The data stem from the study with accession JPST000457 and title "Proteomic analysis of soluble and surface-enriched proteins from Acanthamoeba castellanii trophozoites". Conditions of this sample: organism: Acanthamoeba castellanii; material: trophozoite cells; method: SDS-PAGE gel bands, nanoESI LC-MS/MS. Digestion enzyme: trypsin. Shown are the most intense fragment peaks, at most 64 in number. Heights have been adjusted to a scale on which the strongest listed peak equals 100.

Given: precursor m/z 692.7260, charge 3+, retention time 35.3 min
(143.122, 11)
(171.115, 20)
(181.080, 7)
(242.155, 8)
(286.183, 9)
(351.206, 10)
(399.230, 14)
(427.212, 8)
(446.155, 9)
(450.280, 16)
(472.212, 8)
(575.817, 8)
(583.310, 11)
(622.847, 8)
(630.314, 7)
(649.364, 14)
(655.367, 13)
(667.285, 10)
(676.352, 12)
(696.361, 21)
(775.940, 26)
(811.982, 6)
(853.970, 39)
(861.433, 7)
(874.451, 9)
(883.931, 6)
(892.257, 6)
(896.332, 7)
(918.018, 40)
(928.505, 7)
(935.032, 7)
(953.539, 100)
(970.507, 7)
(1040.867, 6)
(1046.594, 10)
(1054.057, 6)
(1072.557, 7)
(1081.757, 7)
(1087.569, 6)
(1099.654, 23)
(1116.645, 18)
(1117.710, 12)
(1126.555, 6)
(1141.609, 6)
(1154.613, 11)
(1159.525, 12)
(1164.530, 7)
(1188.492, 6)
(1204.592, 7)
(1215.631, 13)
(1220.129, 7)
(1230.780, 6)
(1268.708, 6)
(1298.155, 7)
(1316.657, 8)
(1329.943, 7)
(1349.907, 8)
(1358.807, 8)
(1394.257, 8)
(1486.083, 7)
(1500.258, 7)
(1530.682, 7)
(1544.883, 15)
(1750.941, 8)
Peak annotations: 351.21 y(3) +FGK, 450.28 y(4) +V, 655.37 y(11)^2+, 775.94 y(14)^2+ +LAG, 853.97 y(16)^2+ +GV, 918.02 y(18)^2+ +GA, 953.54 y(19)^2+ +A, 171.12 b(2) +AV, 242.16 b(3) +A, 1268.71 b(14)-H2O, 928.51 b(19)-NH3^2+, 143.12 a(2)
Plausible peptides:
1. AVAGAGVLAGYDKLQVLVFGK | 0.90
Formula: C97H158N24O26; Calculated mass: 2075.1779 Da; Error: -10.5 ppm; Share of listed intensity explained: 39%